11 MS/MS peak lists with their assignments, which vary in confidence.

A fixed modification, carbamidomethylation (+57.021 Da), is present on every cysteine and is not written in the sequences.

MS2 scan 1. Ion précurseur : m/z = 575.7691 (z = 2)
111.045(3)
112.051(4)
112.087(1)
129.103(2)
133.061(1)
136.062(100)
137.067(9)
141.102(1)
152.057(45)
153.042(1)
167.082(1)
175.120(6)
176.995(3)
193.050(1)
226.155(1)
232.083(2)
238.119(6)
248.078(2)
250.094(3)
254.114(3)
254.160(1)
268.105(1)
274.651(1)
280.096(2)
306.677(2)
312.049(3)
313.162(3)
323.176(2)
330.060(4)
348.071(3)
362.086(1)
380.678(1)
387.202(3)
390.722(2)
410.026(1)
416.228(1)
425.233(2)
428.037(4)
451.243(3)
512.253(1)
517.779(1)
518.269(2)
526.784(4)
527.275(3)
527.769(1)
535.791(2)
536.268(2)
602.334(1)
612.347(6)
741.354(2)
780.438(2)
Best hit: RPQS[+79.9663]PTQTR
Reliability: likely
Peak assignments: y1 175.12 | y5 602.33 | b2 254.16 | y3-NH3 387.20 | b4-H3PO4 451.24 | b5-H3PO4 2+ 274.65 | prec-H3PO4 2+ 526.78 | imm R-NH3 112.09

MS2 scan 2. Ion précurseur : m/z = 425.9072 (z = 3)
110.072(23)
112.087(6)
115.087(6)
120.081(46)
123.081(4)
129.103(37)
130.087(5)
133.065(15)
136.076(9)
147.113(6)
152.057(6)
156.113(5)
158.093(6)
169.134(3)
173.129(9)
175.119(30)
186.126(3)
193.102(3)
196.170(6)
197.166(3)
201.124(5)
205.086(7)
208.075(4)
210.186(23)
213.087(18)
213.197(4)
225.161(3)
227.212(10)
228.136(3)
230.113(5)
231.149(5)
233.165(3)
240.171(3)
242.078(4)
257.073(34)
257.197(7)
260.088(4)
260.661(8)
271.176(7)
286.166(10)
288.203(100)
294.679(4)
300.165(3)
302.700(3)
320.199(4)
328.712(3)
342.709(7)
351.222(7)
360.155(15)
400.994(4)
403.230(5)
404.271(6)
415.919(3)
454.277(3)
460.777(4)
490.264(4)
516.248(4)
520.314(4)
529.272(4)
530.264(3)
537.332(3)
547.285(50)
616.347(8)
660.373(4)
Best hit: KKPDFIGSDIR
Reliability: near certain
Molecular formula: C57H94N16O17
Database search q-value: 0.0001
Source protein: Mitochondrial-processing peptidase subunit beta (pep, P11913)
Protein positions: 261-271
Peak assignments: y1 175.12 | y2 288.20 | y3 403.23 | y4 490.26 | y5 547.29 | y6 660.37 | b2 257.20 | b2 2+ 129.10 | b5 616.35 | y1-NH3 158.09 | y2-NH3 271.18 | y5-H2O 529.27 | y5-NH3 530.26 | b2-NH3 240.17 | b5-NH3 2+ 300.17 | PD internal 213.09 | GSD-H2O internal 242.08 | GSD internal 260.09 | PDF internal 360.16 | imm R-NH3 112.09 | imm F 120.08

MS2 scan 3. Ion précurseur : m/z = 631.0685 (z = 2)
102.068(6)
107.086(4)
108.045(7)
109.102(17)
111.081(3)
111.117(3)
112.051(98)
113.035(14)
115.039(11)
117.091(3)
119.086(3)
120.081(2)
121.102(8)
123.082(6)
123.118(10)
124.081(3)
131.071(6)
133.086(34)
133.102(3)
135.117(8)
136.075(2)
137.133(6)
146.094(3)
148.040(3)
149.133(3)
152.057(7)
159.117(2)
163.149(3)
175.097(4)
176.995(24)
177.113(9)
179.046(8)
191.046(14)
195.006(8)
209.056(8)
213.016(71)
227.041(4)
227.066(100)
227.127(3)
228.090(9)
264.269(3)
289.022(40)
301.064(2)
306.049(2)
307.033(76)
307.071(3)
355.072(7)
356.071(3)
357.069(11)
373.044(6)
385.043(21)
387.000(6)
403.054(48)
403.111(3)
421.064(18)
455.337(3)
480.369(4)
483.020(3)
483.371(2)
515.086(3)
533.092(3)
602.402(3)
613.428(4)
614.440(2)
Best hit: none found

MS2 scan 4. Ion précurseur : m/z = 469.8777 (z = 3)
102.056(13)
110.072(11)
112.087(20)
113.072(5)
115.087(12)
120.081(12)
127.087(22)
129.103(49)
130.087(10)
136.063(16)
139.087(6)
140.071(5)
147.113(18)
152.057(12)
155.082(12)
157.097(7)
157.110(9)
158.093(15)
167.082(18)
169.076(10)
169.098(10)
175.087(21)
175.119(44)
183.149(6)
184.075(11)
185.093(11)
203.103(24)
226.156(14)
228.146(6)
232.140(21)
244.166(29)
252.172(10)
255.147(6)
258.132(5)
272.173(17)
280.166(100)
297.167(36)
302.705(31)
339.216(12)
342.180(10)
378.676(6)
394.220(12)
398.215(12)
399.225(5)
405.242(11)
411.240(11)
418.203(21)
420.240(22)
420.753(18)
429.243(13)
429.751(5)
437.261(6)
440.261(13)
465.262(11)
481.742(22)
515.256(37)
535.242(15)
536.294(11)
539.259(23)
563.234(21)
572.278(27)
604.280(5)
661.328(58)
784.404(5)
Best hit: no reliable match

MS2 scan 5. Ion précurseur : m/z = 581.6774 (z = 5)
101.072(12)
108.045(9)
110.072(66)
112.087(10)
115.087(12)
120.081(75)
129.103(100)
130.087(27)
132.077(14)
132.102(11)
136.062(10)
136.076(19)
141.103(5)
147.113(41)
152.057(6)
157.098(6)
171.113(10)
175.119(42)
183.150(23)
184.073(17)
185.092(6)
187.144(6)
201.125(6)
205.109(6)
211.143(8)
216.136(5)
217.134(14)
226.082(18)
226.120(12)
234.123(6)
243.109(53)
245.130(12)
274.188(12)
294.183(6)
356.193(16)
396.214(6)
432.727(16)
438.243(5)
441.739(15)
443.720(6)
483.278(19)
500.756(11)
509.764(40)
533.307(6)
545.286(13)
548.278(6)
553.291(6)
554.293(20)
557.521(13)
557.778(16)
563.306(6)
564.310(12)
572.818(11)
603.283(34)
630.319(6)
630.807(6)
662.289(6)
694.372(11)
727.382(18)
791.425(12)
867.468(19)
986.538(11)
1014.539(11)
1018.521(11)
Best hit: NQIPTDGHAT[+79.9663]PTGSPFIAPGHGHGTVTR selected as M+1
Reliability: very likely
Molecular formula: C122H188N39O42P
Peak assignments: y1 175.12 | y5 533.31 | y7 727.38 | y8 2+ 432.73 | y10 1018.52 | y10 2+ 509.76 | y11 2+ 545.29 | b2 243.11 | b3 356.19 | b5 554.29 | y10-H2O 2+ 500.76 | b2-NH3 226.08 | APG internal 226.12 | imm Q 101.07 | imm H 110.07 | imm R-NH3 112.09 | imm F 120.08

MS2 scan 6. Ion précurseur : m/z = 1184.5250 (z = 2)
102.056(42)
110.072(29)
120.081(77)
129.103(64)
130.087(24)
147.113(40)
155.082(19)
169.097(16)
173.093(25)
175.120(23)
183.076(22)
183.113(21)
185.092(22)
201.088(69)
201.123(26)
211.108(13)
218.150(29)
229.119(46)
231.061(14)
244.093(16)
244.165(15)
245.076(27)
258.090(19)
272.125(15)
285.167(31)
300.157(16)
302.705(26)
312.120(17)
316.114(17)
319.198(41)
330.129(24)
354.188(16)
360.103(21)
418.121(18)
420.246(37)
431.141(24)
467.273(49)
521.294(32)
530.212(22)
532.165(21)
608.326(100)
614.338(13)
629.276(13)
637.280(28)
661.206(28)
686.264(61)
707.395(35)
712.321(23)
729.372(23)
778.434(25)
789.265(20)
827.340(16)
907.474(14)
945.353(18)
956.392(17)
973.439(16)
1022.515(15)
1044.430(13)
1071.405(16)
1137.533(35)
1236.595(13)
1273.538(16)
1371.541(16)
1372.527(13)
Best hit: unidentified

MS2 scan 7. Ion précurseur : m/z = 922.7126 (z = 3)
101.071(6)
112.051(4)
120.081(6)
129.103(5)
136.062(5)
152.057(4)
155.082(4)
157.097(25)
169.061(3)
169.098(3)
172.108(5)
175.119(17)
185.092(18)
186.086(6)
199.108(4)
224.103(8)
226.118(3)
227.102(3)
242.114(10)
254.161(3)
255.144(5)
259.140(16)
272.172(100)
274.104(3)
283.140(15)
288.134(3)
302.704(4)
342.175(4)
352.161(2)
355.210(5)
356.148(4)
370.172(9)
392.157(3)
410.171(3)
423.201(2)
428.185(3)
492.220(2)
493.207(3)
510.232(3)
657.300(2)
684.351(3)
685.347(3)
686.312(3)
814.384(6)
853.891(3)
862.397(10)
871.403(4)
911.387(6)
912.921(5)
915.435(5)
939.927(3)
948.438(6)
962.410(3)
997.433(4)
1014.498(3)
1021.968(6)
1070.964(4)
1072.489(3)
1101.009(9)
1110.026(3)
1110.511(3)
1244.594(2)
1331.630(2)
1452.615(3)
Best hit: SPGQGTFAT[+79.9663]PEEIEQSRSGCNT[+79.9663]PR
Reliability: long shot
Could also be: SPGQGTFATPEEIEQSRS[+79.9663]GCNT[+79.9663]PR, long shot; SPGQGTFATPEEIEQS[+79.9663]RSGCNT[+79.9663]PR, long shot
The fragments leave the site open.
Source protein: Calcium-transporting ATPase (pmr-1, Q1K905)
Protein positions: 20-43
Peak assignments (top candidate): y1 175.12 | y2 272.17 | b2 185.09 | b3 242.11 | b4 370.17 | y2-H2O 254.16 | y2-NH3 255.14 | y3-H3PO4 355.21 | y15-H3PO4 2+ 871.40 | y15-H2O 2+ 911.39 | y17-H3PO4 2+ 997.43 | y18-H3PO4 2+ 1070.96 | b3-H2O 224.10 | b4-H2O 352.16 | b5-NH3 410.17 | b6-H2O 510.23 | b7-H2O 657.30 | a2 157.10 | a4 342.18 | PG internal 155.08 | GQ internal 186.09 | PE-CO internal 199.11 | PE internal 227.10 | PGQ internal 283.14 | PEE internal 356.15 | imm Q 101.07 | imm F 120.08

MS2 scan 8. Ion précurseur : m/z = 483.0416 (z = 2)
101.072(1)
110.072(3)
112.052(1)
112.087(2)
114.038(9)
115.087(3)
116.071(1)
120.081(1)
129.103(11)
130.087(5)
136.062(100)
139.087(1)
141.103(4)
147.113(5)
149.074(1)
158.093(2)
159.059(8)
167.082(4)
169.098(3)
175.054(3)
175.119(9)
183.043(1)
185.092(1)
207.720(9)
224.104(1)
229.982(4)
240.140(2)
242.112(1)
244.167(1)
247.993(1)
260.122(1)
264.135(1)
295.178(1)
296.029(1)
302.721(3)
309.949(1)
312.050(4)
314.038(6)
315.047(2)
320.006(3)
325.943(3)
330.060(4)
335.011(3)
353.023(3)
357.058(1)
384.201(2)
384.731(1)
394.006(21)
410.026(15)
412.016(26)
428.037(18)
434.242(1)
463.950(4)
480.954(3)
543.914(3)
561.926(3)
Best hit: no peptide assigned

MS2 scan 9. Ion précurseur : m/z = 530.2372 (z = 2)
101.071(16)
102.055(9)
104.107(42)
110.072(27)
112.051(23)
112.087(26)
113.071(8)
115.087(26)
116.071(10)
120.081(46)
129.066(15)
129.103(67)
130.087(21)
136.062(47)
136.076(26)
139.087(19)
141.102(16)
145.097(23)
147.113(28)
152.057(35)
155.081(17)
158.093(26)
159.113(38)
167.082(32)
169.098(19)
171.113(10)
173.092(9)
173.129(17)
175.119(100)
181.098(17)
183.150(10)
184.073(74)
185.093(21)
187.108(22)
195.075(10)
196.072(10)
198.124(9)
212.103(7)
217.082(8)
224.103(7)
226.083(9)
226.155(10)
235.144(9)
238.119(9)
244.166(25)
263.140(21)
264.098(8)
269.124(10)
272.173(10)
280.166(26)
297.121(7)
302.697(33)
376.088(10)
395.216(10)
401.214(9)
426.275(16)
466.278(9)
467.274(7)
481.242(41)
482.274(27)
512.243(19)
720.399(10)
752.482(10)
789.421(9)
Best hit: no reliable match

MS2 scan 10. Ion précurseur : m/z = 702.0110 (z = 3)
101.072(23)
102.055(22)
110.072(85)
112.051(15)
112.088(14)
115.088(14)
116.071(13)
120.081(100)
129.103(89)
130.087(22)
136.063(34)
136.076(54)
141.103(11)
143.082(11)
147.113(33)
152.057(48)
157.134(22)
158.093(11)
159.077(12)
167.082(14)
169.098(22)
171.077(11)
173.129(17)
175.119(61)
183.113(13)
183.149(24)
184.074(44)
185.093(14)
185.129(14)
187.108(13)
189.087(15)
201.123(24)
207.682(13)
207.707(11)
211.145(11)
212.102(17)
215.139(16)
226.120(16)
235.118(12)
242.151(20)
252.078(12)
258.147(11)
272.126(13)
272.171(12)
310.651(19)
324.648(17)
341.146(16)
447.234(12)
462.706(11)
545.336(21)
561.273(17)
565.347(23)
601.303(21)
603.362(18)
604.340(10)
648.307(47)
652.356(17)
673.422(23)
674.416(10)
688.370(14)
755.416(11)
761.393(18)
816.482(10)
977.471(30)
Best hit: no peptide assigned

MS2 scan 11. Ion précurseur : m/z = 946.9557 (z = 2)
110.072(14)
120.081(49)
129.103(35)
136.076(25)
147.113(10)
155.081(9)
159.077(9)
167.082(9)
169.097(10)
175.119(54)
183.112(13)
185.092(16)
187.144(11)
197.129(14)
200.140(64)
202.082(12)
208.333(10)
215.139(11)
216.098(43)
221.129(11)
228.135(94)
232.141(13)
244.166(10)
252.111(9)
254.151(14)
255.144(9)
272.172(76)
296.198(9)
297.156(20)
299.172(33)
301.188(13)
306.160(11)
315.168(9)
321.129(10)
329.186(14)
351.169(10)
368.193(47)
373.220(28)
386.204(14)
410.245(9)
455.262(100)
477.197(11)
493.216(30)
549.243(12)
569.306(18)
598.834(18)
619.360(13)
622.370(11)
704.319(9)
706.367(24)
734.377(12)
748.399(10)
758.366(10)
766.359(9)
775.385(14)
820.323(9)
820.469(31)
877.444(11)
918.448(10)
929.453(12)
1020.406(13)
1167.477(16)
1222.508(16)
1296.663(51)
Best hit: NLASLPSYEPTPIAS[+79.9663]PR
Reliability: likely
Peak assignments: y1 175.12 | y2 272.17 | y8 918.45 | b2 228.14 | b3 299.17 | b4 386.20 | y2-NH3 255.14 | y6-H3PO4 622.37 | y8-H3PO4 820.47 | y12-H3PO4 1296.66 | b4-H2O 368.19 | a2 200.14 | PSYE internal 477.20 | imm Y 136.08

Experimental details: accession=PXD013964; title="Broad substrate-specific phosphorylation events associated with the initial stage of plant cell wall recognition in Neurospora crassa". The sample was taken from Neurospora crassa. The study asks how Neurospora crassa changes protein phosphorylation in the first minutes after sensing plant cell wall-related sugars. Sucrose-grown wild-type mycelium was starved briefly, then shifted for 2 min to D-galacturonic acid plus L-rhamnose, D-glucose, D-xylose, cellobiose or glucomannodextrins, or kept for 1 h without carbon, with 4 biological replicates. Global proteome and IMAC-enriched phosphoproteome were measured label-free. Proteolytic enzyme: trypsin. Mass spectrometer used: Q Exactive.